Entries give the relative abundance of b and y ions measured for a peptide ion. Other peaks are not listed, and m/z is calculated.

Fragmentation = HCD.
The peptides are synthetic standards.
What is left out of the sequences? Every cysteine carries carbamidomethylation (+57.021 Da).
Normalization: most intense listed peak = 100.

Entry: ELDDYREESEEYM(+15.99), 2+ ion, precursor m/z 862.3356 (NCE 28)
peak_mz = 166.053; rel = 100; id = y1
peak_mz = 243.134; rel = 6; id = b2
peak_mz = 329.117; rel = 89; id = y2
peak_mz = 358.161; rel = 1; id = b3
peak_mz = 458.159; rel = 5; id = y3
peak_mz = 473.188; rel = 2; id = b4
peak_mz = 587.202; rel = 2; id = y4
peak_mz = 633.760; rel = 3; id = b10(2+)
peak_mz = 636.251; rel = 1; id = b5
peak_mz = 674.234; rel = 3; id = y5
peak_mz = 698.281; rel = 5; id = b11(2+)
peak_mz = 779.813; rel = 1; id = b12(2+)
peak_mz = 792.352; rel = 4; id = b6
peak_mz = 921.395; rel = 3; id = b7
peak_mz = 932.319; rel = 1; id = y7
peak_mz = 1050.438; rel = 14; id = b8
peak_mz = 1088.420; rel = 4; id = y8
peak_mz = 1137.469; rel = 8; id = b9
peak_mz = 1251.483; rel = 4; id = y9
peak_mz = 1266.512; rel = 21; id = b10
peak_mz = 1366.510; rel = 3; id = y10
peak_mz = 1395.555; rel = 52; id = b11
peak_mz = 1481.537; rel = 7; id = y11
peak_mz = 1558.618; rel = 22; id = b12

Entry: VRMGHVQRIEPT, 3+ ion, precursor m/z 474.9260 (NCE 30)
peak_mz = 120.066; rel = 4; id = y1
peak_mz = 217.118; rel = 42; id = y2
peak_mz = 256.177; rel = 1; id = b2
peak_mz = 291.152; rel = 28; id = b5(2+)
peak_mz = 340.687; rel = 5; id = b6(2+)
peak_mz = 346.161; rel = 1; id = y3
peak_mz = 387.217; rel = 1; id = b3
peak_mz = 404.716; rel = 3; id = b7(2+)
peak_mz = 421.740; rel = 1; id = y7(2+)
peak_mz = 444.239; rel = 5; id = b4
peak_mz = 482.767; rel = 16; id = b8(2+)
peak_mz = 490.270; rel = 1; id = y8(2+)
peak_mz = 518.780; rel = 1; id = y9(2+)
peak_mz = 539.309; rel = 6; id = b9(2+)
peak_mz = 581.298; rel = 33; id = b5
peak_mz = 584.301; rel = 1; id = y10(2+)
peak_mz = 603.830; rel = 100; id = b10(2+)
peak_mz = 615.346; rel = 4; id = y5
peak_mz = 652.356; rel = 1; id = b11(2+)
peak_mz = 662.351; rel = 2; id = y11(2+)
peak_mz = 680.366; rel = 2; id = b6
peak_mz = 743.405; rel = 19; id = y6
peak_mz = 808.425; rel = 1; id = b7
peak_mz = 842.473; rel = 10; id = y7

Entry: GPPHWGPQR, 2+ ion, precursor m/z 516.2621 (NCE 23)
peak_mz = 155.081; rel = 65; id = b2
peak_mz = 175.119; rel = 37; id = y1
peak_mz = 389.193; rel = 27; id = b4
peak_mz = 439.225; rel = 69; id = y7(2+)
peak_mz = 457.252; rel = 83; id = y4
peak_mz = 487.751; rel = 89; id = y8(2+)
peak_mz = 575.273; rel = 63; id = b5
peak_mz = 643.331; rel = 64; id = y5
peak_mz = 780.390; rel = 32; id = y6
peak_mz = 877.443; rel = 100; id = y7

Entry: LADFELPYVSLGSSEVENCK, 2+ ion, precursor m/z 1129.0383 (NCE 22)
peak_mz = 147.113; rel = 1; id = y1
peak_mz = 300.155; rel = 1; id = b3
peak_mz = 307.143; rel = 2; id = y2
peak_mz = 421.186; rel = 5; id = y3
peak_mz = 447.224; rel = 1; id = b4
peak_mz = 550.229; rel = 7; id = y4
peak_mz = 576.266; rel = 25; id = b5
peak_mz = 649.297; rel = 4; id = y5
peak_mz = 689.350; rel = 56; id = b6
peak_mz = 778.340; rel = 1; id = y6
peak_mz = 784.867; rel = 8; id = y14(2+)
peak_mz = 786.403; rel = 3; id = b7
peak_mz = 841.409; rel = 9; id = y15(2+)
peak_mz = 865.372; rel = 3; id = y7
peak_mz = 905.930; rel = 1; id = y16(2+)
peak_mz = 949.467; rel = 5; id = b8
peak_mz = 952.404; rel = 5; id = y8
peak_mz = 979.464; rel = 3; id = y17(2+)
peak_mz = 1009.425; rel = 22; id = y9
peak_mz = 1036.978; rel = 3; id = y18(2+)
peak_mz = 1048.535; rel = 25; id = b9
peak_mz = 1122.510; rel = 11; id = y10
peak_mz = 1135.567; rel = 4; id = b10
peak_mz = 1209.542; rel = 44; id = y11
peak_mz = 1248.651; rel = 4; id = b11
peak_mz = 1305.672; rel = 3; id = b12
peak_mz = 1308.610; rel = 8; id = y12
peak_mz = 1471.673; rel = 5; id = y13
peak_mz = 1568.726; rel = 100; id = y14
peak_mz = 1681.810; rel = 10; id = y15
peak_mz = 1707.848; rel = 3; id = b16
peak_mz = 1810.853; rel = 3; id = y16
peak_mz = 1836.890; rel = 2; id = b17

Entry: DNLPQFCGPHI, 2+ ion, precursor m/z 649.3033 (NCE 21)
peak_mz = 132.102; rel = 1; id = y1
peak_mz = 230.077; rel = 66; id = b2
peak_mz = 269.161; rel = 1; id = y2
peak_mz = 343.161; rel = 34; id = b3
peak_mz = 366.214; rel = 2; id = y3
peak_mz = 423.235; rel = 8; id = y4
peak_mz = 440.214; rel = 1; id = b4
peak_mz = 478.226; rel = 94; id = y8(2+)
peak_mz = 534.768; rel = 25; id = y9(2+)
peak_mz = 568.273; rel = 2; id = b5
peak_mz = 583.266; rel = 8; id = y5
peak_mz = 591.790; rel = 1; id = y10(2+)
peak_mz = 715.341; rel = 3; id = b6
peak_mz = 730.334; rel = 8; id = y6
peak_mz = 858.393; rel = 5; id = y7
peak_mz = 875.372; rel = 2; id = b7
peak_mz = 932.393; rel = 1; id = b8
peak_mz = 955.445; rel = 100; id = y8
peak_mz = 1068.530; rel = 3; id = y9

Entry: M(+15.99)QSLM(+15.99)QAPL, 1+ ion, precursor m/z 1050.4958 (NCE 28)
peak_mz = 229.155; rel = 6; id = y2
peak_mz = 276.101; rel = 41; id = b2
peak_mz = 300.192; rel = 2; id = y3
peak_mz = 363.133; rel = 14; id = b3
peak_mz = 476.217; rel = 27; id = b4
peak_mz = 575.286; rel = 6; id = y5
peak_mz = 623.253; rel = 28; id = b5
peak_mz = 688.370; rel = 2; id = y6
peak_mz = 751.311; rel = 32; id = b6
peak_mz = 822.348; rel = 100; id = b7
peak_mz = 919.401; rel = 3; id = b8

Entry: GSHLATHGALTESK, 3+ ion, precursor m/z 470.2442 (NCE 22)
peak_mz = 145.061; rel = 3; id = b2
peak_mz = 147.113; rel = 9; id = y1
peak_mz = 234.145; rel = 76; id = y2
peak_mz = 282.120; rel = 22; id = b3
peak_mz = 289.163; rel = 2; id = y5(2+)
peak_mz = 352.677; rel = 31; id = b7(2+)
peak_mz = 381.188; rel = 20; id = b8(2+)
peak_mz = 395.204; rel = 12; id = b4
peak_mz = 416.707; rel = 24; id = b9(2+)
peak_mz = 421.722; rel = 15; id = y8(2+)
peak_mz = 464.235; rel = 100; id = y4
peak_mz = 466.241; rel = 6; id = b5
peak_mz = 472.246; rel = 12; id = y9(2+)
peak_mz = 473.249; rel = 16; id = b10(2+)
peak_mz = 507.764; rel = 38; id = y10(2+)
peak_mz = 523.773; rel = 13; id = b11(2+)
peak_mz = 564.306; rel = 59; id = y11(2+)
peak_mz = 567.289; rel = 7; id = b6
peak_mz = 577.319; rel = 15; id = y5
peak_mz = 588.294; rel = 44; id = b12(2+)
peak_mz = 631.810; rel = 8; id = b13(2+)
peak_mz = 632.836; rel = 18; id = y12(2+)
peak_mz = 648.356; rel = 10; id = y6
peak_mz = 704.347; rel = 2; id = b7
peak_mz = 705.378; rel = 48; id = y7
peak_mz = 832.406; rel = 3; id = b9
peak_mz = 842.437; rel = 1; id = y8
peak_mz = 945.490; rel = 2; id = b10

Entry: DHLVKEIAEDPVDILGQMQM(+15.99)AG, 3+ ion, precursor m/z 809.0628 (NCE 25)
peak_mz = 147.076; rel = 7; id = y2
peak_mz = 253.093; rel = 8; id = b2
peak_mz = 294.112; rel = 33; id = y3
peak_mz = 366.177; rel = 8; id = b3
peak_mz = 418.237; rel = 3; id = b7(2+)
peak_mz = 422.170; rel = 17; id = y4
peak_mz = 465.246; rel = 6; id = b4
peak_mz = 518.277; rel = 8; id = b9(2+)
peak_mz = 553.211; rel = 14; id = y5
peak_mz = 575.791; rel = 26; id = b10(2+)
peak_mz = 624.317; rel = 11; id = b11(2+)
peak_mz = 673.851; rel = 31; id = b12(2+)
peak_mz = 731.365; rel = 100; id = b13(2+)
peak_mz = 738.291; rel = 27; id = y7
peak_mz = 787.907; rel = 92; id = b14(2+)
peak_mz = 835.467; rel = 9; id = b7
peak_mz = 844.449; rel = 46; id = b15(2+)
peak_mz = 851.375; rel = 19; id = y8
peak_mz = 872.959; rel = 12; id = b16(2+)
peak_mz = 906.504; rel = 4; id = b8
peak_mz = 936.989; rel = 36; id = b17(2+)
peak_mz = 964.459; rel = 5; id = y9
peak_mz = 1002.509; rel = 18; id = b18(2+)
peak_mz = 1035.547; rel = 9; id = b9
peak_mz = 1066.538; rel = 23; id = b19(2+)
peak_mz = 1079.486; rel = 6; id = y10
peak_mz = 1140.056; rel = 8; id = b20(2+)
peak_mz = 1150.574; rel = 13; id = b10

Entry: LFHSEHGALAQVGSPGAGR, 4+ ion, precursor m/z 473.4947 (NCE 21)
peak_mz = 229.130; rel = 78; id = y5(2+)
peak_mz = 243.129; rel = 7; id = b4(2+)
peak_mz = 261.160; rel = 5; id = b2
peak_mz = 272.646; rel = 7; id = y6(2+)
peak_mz = 303.178; rel = 3; id = y3
peak_mz = 360.199; rel = 15; id = y4
peak_mz = 397.868; rel = 16; id = b11(3+)
peak_mz = 430.891; rel = 6; id = b12(3+)
peak_mz = 440.209; rel = 5; id = b8(2+)
peak_mz = 449.898; rel = 9; id = b13(3+)
peak_mz = 450.238; rel = 15; id = y10(2+)
peak_mz = 457.252; rel = 83; id = y5
peak_mz = 478.909; rel = 15; id = b14(3+)
peak_mz = 496.751; rel = 8; id = b9(2+)
peak_mz = 532.270; rel = 26; id = b10(2+)
peak_mz = 544.273; rel = 16; id = y17(3+)
peak_mz = 544.284; rel = 16; id = y6
peak_mz = 596.299; rel = 100; id = b11(2+)
peak_mz = 601.305; rel = 24; id = y7
peak_mz = 645.833; rel = 14; id = b12(2+)
peak_mz = 674.344; rel = 39; id = b13(2+)
peak_mz = 717.860; rel = 9; id = b14(2+)